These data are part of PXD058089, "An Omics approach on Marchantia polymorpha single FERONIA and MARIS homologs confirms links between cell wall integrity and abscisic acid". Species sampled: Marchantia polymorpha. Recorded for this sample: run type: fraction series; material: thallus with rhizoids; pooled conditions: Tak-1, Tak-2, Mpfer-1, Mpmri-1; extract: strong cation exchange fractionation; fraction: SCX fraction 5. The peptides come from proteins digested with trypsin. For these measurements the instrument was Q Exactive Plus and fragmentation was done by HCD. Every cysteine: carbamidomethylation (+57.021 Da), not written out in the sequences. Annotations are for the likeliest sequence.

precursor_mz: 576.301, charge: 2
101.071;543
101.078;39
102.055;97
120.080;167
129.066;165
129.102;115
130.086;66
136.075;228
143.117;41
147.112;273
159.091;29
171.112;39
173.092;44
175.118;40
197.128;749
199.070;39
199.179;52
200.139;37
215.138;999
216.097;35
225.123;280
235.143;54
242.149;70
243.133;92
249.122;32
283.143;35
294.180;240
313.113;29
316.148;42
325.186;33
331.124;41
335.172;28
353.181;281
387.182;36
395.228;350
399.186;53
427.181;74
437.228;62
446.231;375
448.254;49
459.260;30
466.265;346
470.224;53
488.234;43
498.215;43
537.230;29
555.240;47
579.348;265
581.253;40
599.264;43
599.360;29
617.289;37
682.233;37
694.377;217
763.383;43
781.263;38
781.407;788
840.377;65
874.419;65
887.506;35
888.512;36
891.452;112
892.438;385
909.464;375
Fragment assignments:
ion	m/z
y1	147.112
y2	294.180
y3	395.228
y4	466.265
y5	579.348
y6	694.377
y7	781.407
y8	909.464
b2	243.133
y1-H2O	129.102
y1-NH3	130.086
y4-H2O	448.254
y8-H2O	891.452
y8-NH3	892.438
y8-H2O++	446.231
b2-H2O	225.123
b3-H2O	353.181
b5-H2O	555.240
a1	102.055
a2	215.138
internal-AT	173.092
internal-QS	216.097
internal-IQ	242.149
internal-TF	249.122
internal-QSD-H2O	313.113
internal-SDL	316.148
internal-QSD	331.124
Imm-Q	101.071
Imm-F	120.080
Candidate peptides:
- EIQSDLATFK (firm)
Mods: none; Elemental formula: C51H82N12O18; Calculated monoisotopic mass: 1150.5870 Da; Bonds covered: 8 of 9; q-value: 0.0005; Order not fixed by the main ion series: E1-I2